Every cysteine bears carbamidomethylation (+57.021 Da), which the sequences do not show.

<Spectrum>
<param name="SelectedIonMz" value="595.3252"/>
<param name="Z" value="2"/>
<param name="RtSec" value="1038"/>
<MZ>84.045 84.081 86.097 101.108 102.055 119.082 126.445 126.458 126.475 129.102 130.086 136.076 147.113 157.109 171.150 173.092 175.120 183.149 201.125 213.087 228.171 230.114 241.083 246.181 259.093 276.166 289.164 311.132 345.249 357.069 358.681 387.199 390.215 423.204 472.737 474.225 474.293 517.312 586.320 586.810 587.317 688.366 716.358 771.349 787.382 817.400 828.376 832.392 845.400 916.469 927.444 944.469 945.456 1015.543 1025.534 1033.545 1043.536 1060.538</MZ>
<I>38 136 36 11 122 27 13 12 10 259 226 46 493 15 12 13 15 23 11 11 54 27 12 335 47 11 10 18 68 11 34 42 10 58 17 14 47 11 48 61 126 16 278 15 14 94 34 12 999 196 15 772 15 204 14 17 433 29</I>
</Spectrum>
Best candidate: RTESIEEVVK
Match probability: 0.99
Modifications: none | Formula: C50H88N14O19 | Calculated mass: 1188.6350 Da | Backbone bonds with an ion: 8 of 9 | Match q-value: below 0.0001 | Species: Sordaria macrospora | Neutral mass: 1188.636 Da
Labelled peaks: 84.045: Imm-E-18, 84.081: Imm-K-17, 86.097: Imm-L/I, 101.108: Imm-K, 102.055: Imm-E, 129.102: y1-18, 130.086: y1-17, 147.113: y1, 201.125: int. SI, 228.171: y2-18, 241.083: int. EE-18, 246.181: y2, 259.093: int. EE, 345.249: y3, 358.681: b6^2+, 387.199: b3, 423.204: b7^2+, 472.737: b8^2+, 474.225: b4, 474.293: y4, 586.320: prec-18^2+, 586.810: prec-17^2+, 587.317: b5, 688.366: a6, 716.358: b6, 817.400: a7, 828.376: b7-17, 845.400: b7, 916.469: a8, 927.444: b8-17, 944.469: b8, 1015.543: a9, 1025.534: b9-18, 1033.545: y9, 1043.536: b9

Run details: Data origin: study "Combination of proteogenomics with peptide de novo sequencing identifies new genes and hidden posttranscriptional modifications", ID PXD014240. The sample analysed here came from Sordaria macrospora. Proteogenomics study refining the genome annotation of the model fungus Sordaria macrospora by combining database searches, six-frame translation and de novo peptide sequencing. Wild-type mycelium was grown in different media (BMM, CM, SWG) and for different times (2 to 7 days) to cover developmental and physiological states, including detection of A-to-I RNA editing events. Recorded for this sample: strain: R19027 (wild type); genotype: wild type; genome: PRJNA391581; material: mycelium; time: 7 days; medium: BMM liquid medium; method: trypsin digestion, pH 8. Protease for the digest: trypsin.